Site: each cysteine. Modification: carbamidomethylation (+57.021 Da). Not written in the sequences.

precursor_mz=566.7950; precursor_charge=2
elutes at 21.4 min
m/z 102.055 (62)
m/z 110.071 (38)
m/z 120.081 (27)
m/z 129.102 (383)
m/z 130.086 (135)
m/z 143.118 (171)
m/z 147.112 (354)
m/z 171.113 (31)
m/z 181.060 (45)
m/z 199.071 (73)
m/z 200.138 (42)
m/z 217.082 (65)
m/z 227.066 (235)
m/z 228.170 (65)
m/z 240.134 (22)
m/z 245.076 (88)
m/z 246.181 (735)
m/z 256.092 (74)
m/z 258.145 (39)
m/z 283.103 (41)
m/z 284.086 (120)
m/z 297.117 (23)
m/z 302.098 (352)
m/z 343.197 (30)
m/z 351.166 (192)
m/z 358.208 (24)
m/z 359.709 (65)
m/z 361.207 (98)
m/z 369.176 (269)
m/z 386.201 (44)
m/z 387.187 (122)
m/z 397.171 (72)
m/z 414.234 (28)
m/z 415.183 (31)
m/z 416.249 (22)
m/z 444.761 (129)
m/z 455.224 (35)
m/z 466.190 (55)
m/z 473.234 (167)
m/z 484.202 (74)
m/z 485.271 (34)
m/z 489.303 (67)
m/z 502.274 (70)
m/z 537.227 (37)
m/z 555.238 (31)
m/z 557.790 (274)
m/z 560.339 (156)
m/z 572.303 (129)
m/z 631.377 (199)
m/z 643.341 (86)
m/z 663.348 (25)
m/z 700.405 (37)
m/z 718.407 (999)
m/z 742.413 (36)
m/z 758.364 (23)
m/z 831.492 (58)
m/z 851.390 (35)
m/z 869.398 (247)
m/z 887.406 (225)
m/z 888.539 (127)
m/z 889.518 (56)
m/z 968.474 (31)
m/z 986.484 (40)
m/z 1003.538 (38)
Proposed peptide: EDGISAAKDVK
ID confidence: 0.99
Also possible: none close
Modifications: none
Elemental formula: C47H81N13O19
Calculated monoisotopic mass: 1131.5772 Da
Precursor mass error: -1.5 ppm
Bonds covered: 10 of 10
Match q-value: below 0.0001
Protein: Guanine nucleotide-binding protein G(o) subunit alpha (GNAO1, P09471)
Taxon: Homo sapiens
Precursor neutral mass: 1131.575 Da
Identified fragments:
a1	102.055
y1-H2O	129.102
y1-NH3	130.086
int. GI-CO	143.118
y1	147.112
int. GI	171.113
int. AK	200.138
a2	217.082
b2-H2O	227.066
y2-H2O	228.170
int. GIS-H2O	240.134
b2	245.076
y2	246.181
int. GIS	258.145
b3-H2O	284.086
b3	302.098
y3-H2O	343.197
int. SAAK	358.208
y7 2+	359.709
y3	361.207
int. AAKD	386.201
a4	387.187
b4-H2O	397.171
int. AKDV	414.234
b4	415.183
y8 2+	416.249
y9 2+	444.761
b5-H2O	484.202
y4	489.303
y10 2+	502.274
b6-H2O	555.238
precursor-H2O 2+	557.790
y5	560.339
y6	631.377
y7	718.407
y8	831.492
b9-H2O	869.398
b9	887.406
b10-H2O	968.474
b10	986.484
y10	1003.538

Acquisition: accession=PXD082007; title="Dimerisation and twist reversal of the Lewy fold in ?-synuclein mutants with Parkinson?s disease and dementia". Sample species: Homo sapiens. The sample: material: brain; extract: sarkosyl-insoluble fraction; clinical group: Parkinson's disease; method: label-free LC-MS/MS, Q Exactive Plus. The digesting enzyme was trypsin. Fragmentation | HCD.